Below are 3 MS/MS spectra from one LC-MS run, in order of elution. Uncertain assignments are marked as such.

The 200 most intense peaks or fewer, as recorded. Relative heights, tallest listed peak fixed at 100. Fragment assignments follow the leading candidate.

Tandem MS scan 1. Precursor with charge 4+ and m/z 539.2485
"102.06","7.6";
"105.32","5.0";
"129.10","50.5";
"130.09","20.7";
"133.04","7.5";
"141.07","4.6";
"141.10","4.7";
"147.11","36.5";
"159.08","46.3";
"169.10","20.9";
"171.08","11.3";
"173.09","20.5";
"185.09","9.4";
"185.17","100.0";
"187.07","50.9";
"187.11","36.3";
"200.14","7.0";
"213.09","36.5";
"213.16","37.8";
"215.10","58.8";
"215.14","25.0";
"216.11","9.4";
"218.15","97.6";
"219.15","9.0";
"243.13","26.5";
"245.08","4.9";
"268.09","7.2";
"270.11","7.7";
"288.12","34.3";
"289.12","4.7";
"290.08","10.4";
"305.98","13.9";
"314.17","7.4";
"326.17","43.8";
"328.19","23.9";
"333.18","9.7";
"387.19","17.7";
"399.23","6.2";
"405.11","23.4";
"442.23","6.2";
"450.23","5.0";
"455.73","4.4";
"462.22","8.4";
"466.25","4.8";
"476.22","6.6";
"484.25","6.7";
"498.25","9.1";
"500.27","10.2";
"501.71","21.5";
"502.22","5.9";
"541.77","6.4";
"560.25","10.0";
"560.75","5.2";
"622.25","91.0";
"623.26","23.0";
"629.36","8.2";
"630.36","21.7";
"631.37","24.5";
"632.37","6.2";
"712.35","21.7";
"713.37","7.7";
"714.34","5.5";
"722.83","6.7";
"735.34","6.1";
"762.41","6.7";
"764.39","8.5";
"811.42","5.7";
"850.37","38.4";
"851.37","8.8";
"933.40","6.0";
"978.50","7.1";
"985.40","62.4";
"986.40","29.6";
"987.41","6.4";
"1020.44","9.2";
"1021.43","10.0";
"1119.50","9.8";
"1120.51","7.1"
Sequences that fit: no reliable match

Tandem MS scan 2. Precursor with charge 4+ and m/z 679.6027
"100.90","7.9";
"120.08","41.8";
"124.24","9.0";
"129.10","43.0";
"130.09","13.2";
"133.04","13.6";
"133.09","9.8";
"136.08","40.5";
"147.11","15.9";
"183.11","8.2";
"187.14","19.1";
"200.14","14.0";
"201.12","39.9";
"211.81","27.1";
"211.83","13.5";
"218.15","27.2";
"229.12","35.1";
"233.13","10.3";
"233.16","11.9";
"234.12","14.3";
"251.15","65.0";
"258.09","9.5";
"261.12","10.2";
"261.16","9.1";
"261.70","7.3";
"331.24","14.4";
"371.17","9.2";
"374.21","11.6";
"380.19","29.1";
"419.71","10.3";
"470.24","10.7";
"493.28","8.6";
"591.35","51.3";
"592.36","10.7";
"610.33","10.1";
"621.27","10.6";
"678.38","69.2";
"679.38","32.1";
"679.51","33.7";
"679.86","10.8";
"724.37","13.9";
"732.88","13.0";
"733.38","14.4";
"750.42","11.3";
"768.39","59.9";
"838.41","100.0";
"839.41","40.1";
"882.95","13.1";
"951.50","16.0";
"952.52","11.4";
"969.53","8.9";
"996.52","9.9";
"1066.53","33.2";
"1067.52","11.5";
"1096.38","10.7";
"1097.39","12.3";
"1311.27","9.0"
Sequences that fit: unidentified

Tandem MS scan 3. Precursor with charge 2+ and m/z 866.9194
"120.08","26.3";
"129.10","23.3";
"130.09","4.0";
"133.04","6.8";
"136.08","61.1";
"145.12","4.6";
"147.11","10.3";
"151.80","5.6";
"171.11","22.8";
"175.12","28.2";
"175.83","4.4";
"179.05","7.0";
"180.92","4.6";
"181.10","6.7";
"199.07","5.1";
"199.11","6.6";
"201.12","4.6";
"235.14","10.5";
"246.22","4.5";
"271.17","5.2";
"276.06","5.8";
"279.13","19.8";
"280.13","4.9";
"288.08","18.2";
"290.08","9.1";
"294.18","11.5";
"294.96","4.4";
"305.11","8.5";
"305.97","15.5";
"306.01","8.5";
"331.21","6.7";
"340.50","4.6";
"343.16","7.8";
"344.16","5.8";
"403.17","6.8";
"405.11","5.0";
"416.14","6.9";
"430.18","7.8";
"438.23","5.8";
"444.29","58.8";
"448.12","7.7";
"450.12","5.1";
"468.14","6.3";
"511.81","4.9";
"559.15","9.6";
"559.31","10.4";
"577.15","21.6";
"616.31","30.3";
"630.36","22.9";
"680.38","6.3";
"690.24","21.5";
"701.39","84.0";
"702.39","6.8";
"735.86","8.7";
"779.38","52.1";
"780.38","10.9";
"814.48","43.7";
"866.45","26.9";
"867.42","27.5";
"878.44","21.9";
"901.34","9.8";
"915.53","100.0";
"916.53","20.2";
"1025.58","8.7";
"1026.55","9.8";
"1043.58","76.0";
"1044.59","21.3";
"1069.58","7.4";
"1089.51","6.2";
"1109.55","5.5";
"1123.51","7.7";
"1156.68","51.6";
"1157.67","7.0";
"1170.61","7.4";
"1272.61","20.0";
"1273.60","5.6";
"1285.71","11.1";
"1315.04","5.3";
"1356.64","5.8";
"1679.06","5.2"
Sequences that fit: no reliable match

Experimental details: Sample: Clostridioides difficile 630. Sample details: strain: 630; material: spores; extract: total spore proteins, urea 8 M. Digestion protease: trypsin. The measurements used Q Exactive HF as the mass spectrometer and HCD for fragmentation.